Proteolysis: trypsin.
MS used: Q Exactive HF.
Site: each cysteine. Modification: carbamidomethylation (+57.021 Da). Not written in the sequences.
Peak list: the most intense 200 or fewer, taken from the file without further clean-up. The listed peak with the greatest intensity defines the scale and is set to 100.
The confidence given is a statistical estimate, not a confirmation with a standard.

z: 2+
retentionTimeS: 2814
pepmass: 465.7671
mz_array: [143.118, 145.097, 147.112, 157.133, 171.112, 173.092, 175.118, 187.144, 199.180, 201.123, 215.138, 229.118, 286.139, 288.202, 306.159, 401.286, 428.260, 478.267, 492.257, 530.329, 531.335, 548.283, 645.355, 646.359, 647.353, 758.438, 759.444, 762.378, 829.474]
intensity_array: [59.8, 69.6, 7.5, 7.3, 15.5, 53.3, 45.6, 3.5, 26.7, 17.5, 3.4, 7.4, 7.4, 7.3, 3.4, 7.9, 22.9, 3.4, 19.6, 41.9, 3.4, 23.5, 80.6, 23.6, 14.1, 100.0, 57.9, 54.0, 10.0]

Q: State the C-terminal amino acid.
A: Arginine, written R.

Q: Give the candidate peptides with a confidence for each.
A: TALDELIR
Estimated probability: 99%
Competing matches: -

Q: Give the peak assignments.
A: y(1) 175.118, y(2) 288.202, y(3) 401.286, y(4) 530.329, y(5) 645.355, y(6) 758.438, y(7) 829.474, b(2) 173.092, a(2) 145.097, internal LD-CO 201.123, internal LD 229.118, y(4) iso1 531.335, y(5) iso1 646.359, y(6) iso1 759.444

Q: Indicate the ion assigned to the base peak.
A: m/z 758.438 represents y(6), namely the last 6 residues (LDELIR), charge 1+.

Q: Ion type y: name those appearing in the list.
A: y1, y2, y3, y4, y5, y6 and y7.

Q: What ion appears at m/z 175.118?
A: m/z 175.118 is labelled y(1), which refers to the last residue (R), charge 1+.

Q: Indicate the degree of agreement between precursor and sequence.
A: Calculated m/z: 465.7664; error: +1.6 ppm.